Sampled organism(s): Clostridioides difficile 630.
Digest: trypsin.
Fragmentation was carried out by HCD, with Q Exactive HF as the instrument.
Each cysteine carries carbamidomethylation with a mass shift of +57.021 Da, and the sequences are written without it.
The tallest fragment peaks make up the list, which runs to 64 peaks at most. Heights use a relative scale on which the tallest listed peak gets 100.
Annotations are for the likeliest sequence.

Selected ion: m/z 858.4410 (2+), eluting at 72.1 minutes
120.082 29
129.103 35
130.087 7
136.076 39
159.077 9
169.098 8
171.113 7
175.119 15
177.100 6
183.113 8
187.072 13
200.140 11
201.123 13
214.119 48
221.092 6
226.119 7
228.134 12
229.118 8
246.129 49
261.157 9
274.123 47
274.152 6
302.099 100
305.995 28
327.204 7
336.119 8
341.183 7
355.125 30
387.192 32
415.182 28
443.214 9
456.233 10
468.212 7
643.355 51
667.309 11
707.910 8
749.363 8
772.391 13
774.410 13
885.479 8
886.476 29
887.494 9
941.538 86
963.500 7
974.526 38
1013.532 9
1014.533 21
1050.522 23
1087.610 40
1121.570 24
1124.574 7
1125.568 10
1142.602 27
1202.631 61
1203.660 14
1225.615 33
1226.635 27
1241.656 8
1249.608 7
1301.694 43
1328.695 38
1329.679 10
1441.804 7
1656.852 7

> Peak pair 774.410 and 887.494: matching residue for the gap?
Difference 113.084, in line with leucine or isoleucine (L/I) (residue mass 113.084).

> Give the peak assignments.
ion	m/z
y2	261.157
y6	774.410
y7	887.494
y8	974.526
y9	1087.610
y10	1202.631
y11	1301.694
b2	187.072
b3	302.099
b4	415.182
y1-H2O	129.103
y1-NH3	130.087
a2	159.077
DIVD internal	443.214

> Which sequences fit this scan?
* DADIVDLSLERDLNK, probability 99%
Likely co-fragmented peptide: CLISVQQLEPSGVGAR [z=2] - y1 175.119, b2 274.123, y7 643.355, y8 772.391, y9 885.479, y10 1013.532